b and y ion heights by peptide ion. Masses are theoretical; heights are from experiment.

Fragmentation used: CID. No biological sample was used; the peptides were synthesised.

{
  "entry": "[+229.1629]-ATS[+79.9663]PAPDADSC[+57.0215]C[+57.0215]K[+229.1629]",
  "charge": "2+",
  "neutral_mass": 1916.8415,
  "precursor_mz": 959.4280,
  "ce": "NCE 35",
  "peak_list": [[301.207,50,"b1"],[376.276,50,"y1"],[402.255,37,"b2"],[485.220,37,"y6^2+"],[536.306,50,"y2"],[569.253,37,"b3"],[591.260,50,"y8^2+"],[666.306,12,"b4"],[675.305,25,"y10^2+"],[696.337,50,"y3"],[737.343,225,"b5"],[783.369,587,"y4"],[809.328,999,"y12^2+"],[834.396,25,"b6"],[898.396,162,"y5"],[949.423,87,"b7"],[969.433,325,"y6"],[1020.460,50,"b8"],[1135.487,200,"b9"],[1181.513,474,"y8"],[1252.550,25,"y9"],[1349.603,862,"y10"],[1542.580,12,"b12"],[1617.649,25,"y12"]]
}

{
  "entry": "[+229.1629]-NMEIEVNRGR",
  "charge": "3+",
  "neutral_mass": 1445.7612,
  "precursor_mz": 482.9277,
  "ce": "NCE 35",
  "peak_list": [[175.119,50,"y1"],[194.624,10,"y3^2+"],[232.140,70,"y2"],[251.646,30,"y4^2+"],[301.180,619,"y5^2+"],[344.213,100,"b1"],[365.701,40,"y6^2+"],[388.242,10,"y3"],[422.243,999,"y7^2+"],[475.254,140,"b2"],[502.284,40,"y4"],[552.285,70,"y9^2+"],[601.353,120,"y5"],[604.296,909,"b3"],[608.321,100,"b8^2+"],[636.832,210,"b9^2+"],[717.380,200,"b4"],[730.395,30,"y6"],[843.480,10,"y7"],[846.423,280,"b5"],[945.491,20,"b6"],[1059.534,10,"b7"]]
}

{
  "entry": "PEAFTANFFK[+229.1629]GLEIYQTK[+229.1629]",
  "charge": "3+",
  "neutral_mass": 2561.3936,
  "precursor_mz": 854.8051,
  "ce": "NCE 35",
  "peak_list": [[298.140,80,"b3"],[376.276,519,"y1"],[445.208,40,"b4"],[477.323,360,"y2"],[505.790,80,"y6^2+"],[546.256,120,"b5"],[562.332,40,"y7^2+"],[590.842,120,"y8^2+"],[605.382,440,"y3"],[617.293,120,"b6"],[691.869,160,"b10^2+"],[720.380,200,"b11^2+"],[731.336,160,"b7"],[768.445,999,"y4"],[769.471,519,"y9^2+"],[776.922,280,"b12^2+"],[841.443,480,"b13^2+"],[843.006,480,"y10^2+"],[878.404,40,"b8"],[881.529,400,"y5"],[897.985,519,"b14^2+"],[916.540,240,"y11^2+"],[973.561,480,"y12^2+"],[979.517,360,"b15^2+"],[1009.080,400,"y13^2+"],[1010.572,519,"y6"],[1025.473,80,"b9"],[1043.546,360,"b16^2+"],[1059.604,559,"y14^2+"],[1094.070,200,"b17^2+"],[1123.656,80,"y7"],[1133.138,240,"y15^2+"],[1168.656,360,"y16^2+"],[1180.677,240,"y8"],[1382.731,40,"b10"],[1552.836,120,"b12"]]
}

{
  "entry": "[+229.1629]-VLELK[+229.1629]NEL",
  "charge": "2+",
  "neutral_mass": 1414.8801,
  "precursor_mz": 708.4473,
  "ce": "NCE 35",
  "peak_list": [[329.239,150,"b1"],[442.323,100,"b2"],[521.357,210,"b5^2+"],[544.332,30,"y7^2+"],[571.365,210,"b3"],[578.379,250,"b6^2+"],[642.900,999,"b7^2+"],[684.449,90,"b4"],[732.445,90,"y4"],[845.529,180,"y5"],[974.572,120,"y6"],[1041.707,20,"b5"],[1087.656,250,"y7"]]
}

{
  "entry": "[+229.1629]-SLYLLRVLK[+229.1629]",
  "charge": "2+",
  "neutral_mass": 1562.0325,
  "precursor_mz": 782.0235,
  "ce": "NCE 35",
  "peak_list": [[317.202,300,"b1"],[372.768,40,"y4^2+"],[376.276,999,"y1"],[429.310,60,"y5^2+"],[430.286,270,"b2"],[485.852,50,"y6^2+"],[488.313,210,"b6^2+"],[489.360,450,"y2"],[537.847,150,"b7^2+"],[567.384,100,"y7^2+"],[588.428,529,"y3"],[593.350,569,"b3"],[594.389,380,"b8^2+"],[623.926,270,"y8^2+"],[706.434,519,"b4"],[744.529,490,"y4"],[819.518,340,"b5"],[857.613,230,"y5"],[970.697,330,"y6"],[975.619,350,"b6"],[1074.687,290,"b7"],[1133.761,420,"y7"],[1187.771,549,"b8"],[1246.845,250,"y8"]]
}

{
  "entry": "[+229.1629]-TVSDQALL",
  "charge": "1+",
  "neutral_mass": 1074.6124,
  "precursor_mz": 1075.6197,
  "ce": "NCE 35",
  "peak_list": [[331.218,20,"b1"],[430.286,60,"b2"],[517.318,50,"b3"],[632.345,609,"b4"],[646.341,10,"y6"],[745.409,10,"y7"],[760.404,310,"b5"],[831.441,669,"b6"],[944.525,999,"b7"]]
}